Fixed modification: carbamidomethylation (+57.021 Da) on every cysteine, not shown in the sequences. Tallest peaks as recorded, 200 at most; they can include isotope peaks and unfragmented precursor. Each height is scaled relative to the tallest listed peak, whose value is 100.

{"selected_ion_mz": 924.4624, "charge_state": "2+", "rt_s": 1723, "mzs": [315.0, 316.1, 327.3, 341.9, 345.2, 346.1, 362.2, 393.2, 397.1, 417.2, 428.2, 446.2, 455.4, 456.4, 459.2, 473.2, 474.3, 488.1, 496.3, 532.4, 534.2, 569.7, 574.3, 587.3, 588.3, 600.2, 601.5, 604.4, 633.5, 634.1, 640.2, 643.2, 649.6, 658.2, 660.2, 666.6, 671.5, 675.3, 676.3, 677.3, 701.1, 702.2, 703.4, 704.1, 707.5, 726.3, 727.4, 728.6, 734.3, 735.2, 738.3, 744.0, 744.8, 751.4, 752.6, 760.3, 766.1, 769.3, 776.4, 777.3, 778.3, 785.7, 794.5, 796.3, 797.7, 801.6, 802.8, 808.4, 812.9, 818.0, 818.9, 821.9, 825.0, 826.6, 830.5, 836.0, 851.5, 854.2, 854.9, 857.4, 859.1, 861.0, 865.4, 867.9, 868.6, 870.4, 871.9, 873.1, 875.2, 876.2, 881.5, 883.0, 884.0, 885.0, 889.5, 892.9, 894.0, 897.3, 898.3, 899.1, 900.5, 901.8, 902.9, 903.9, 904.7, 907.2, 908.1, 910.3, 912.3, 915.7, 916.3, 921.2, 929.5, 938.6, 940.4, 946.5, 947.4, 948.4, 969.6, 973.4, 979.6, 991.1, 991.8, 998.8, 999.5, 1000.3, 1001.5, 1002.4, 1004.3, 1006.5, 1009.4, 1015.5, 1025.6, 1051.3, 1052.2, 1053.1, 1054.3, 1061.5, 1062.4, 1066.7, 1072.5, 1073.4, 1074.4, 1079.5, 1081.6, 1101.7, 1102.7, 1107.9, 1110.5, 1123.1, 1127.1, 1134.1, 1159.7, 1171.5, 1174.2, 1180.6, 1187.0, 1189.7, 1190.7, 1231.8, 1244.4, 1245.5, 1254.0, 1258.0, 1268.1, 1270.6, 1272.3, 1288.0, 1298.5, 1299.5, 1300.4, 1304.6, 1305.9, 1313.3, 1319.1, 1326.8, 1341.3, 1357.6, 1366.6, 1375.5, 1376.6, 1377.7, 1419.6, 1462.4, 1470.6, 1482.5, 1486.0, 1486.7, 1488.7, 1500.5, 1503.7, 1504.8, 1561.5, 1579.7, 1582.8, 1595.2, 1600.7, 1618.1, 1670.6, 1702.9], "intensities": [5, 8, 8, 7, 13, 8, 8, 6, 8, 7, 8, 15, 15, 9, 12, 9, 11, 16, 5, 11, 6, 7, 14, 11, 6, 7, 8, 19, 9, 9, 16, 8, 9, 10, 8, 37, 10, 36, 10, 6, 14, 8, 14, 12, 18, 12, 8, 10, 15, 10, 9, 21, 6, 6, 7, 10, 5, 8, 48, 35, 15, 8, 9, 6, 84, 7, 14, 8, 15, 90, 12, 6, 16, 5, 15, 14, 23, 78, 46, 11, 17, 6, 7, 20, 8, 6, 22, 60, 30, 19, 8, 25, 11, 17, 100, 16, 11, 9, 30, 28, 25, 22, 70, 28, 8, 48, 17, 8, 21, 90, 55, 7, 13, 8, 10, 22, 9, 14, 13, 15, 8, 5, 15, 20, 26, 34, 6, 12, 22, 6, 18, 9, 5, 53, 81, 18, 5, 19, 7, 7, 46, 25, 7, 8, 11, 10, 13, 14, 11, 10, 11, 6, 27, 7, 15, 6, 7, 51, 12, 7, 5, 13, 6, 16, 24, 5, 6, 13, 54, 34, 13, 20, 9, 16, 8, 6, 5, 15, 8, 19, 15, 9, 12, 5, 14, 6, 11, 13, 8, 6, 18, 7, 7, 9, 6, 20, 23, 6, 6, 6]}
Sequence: NVMQADKDAVTALENTK (very strong)
Elemental formula: C76H130N22O29S | Error: +0.4 ppm | Bond coverage: 13 of 16 | Order not shown by the fragments: N1-V2, L13-E14, T16-K17
Peak assignments: 362.2: y3; 604.4: y5; 675.3: y6; 776.4: y7; 946.5: y9; 1061.5: y10; 1189.7: y11; 1304.6: y12; 1503.7: y14; 818.0: y15(2+); 473.2: b4; 973.4: b9; 1072.5: b10; 1244.4: b12; 1486.7: b14; 1600.7: b15; 857.4: y8-18; 929.5: y9-17; 769.3: b7-18; 1582.8: b15-18; 345.2: b3 or y3-17; 587.3: y5-17 or b11(2+); 915.7: precursor-18(2+); 916.3: precursor-17(2+); 676.3: y6 M+1; 947.4: y9 M+1; 1062.4: y10 M+1; 1073.4: b10 M+1; 1190.7: y11 M+1; 1504.8: y14 M+1

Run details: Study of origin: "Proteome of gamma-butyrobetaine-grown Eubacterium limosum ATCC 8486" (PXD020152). The biological material was derived from Eubacterium limosum. Conditions of this sample: strain: ATCC 8486; genome: CP019962.1; material: cells; treatment: gamma-butyrobetaine as growth substrate; dose: 50 mM; medium: defined anaerobic low salt medium. Cleavage enzyme: trypsin. Instrument used: Orbitrap Fusion. Fragment m/z values are accurate only to about 0.5.